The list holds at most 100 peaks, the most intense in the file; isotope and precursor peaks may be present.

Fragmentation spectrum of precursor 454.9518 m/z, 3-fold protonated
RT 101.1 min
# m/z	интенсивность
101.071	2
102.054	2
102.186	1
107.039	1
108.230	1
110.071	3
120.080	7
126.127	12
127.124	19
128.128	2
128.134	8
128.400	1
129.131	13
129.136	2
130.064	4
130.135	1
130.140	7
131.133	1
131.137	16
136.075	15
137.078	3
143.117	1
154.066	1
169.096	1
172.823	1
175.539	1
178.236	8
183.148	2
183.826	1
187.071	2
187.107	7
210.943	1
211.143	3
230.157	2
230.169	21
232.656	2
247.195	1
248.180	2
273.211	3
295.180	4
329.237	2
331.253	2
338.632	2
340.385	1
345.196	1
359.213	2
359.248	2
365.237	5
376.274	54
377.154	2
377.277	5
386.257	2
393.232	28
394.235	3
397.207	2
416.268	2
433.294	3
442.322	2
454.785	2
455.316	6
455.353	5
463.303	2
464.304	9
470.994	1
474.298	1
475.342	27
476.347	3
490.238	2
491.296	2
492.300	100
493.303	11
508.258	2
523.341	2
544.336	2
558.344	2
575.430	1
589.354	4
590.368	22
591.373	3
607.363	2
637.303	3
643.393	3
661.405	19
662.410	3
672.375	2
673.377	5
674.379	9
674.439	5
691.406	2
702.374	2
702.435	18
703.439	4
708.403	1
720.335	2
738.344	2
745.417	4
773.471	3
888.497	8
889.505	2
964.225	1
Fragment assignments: y_1 at 376.274 | y_2 at 475.342 | y_3 at 590.368 | y_4 at 661.405 | b_1 at 393.232 | b_2 at 492.300 | b_3 at 589.354 | b_4 at 702.435 | b_5 at 773.471 | b_6 at 888.497 | y_1-NH3 at 359.248 | y_4-H2O at 643.393 | a_1 at 365.237 | a_2 at 464.304 | a_4 at 674.439 | int(PL-CO) at 183.148 | int(AD) at 187.071 | int(PL) at 211.143 | int(PLAD) at 397.207 | imm(Y) at 136.075 | cleaved tag at 230.169 | tag reporter at 126.127 | tag reporter at 127.124 | tag reporter at 128.128 | tag reporter at 128.134 | tag reporter at 129.131 | tag reporter at 129.136 | tag reporter at 130.135 | tag reporter at 130.140 | tag reporter at 131.133 | tag reporter at 131.137 | imm(Y) iso1 at 137.078 | y_1 iso1 at 377.277 | b_1 iso1 at 394.235 | y_2 iso1 at 476.347 | b_2 iso1 at 493.303 | y_3 iso1 at 591.373 | y_4 iso1 at 662.410 | b_4 iso1 at 703.439 | b_6 iso1 at 889.505
Candidate: [+229.1629]-YVPLADVK[+229.1629] (99%)
Modifications: a TMT 6/10/11-plex tag on the N-terminus and a TMT 6/10/11-plex tag on K8
Elemental formula: C59[13C]8H109N11[15N]2O16
Mass error: +0.8 ppm
Matched intensity: 77%
Backbone bonds with an ion: 7 of 7
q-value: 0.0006
Observed mass: 1361.834 Da
Residues whose order the peaks leave open: none

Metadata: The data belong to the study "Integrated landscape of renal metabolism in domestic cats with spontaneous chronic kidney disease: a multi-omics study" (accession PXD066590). The material is from Felis catus. Enzymatic digestion was performed using trypsin. Data acquired on Orbitrap Fusion Lumos.